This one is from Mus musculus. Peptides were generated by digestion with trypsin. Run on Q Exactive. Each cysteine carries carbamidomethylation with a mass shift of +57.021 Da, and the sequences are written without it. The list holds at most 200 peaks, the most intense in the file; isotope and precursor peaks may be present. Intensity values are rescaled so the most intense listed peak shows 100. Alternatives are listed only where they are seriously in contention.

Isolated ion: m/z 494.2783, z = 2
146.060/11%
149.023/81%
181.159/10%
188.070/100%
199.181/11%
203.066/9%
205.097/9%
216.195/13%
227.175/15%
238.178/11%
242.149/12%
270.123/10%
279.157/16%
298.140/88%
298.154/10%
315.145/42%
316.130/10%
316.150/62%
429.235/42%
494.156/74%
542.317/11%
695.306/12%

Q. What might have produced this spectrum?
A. DSLLIIQW, probability 99%

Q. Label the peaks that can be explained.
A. 203.066 -> b2 | 205.097 -> y1 | 298.140 -> b3-18 | 315.145 -> y2-18 | 316.130 -> y2-17 | 316.150 -> b3 | 429.235 -> b4 | 542.317 -> b5

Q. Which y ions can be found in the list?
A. y1.

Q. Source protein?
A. Myosin-7 (Myh7, Q91Z83), residues 809 to 816.

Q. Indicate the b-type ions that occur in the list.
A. b2, b3, b4 and b5.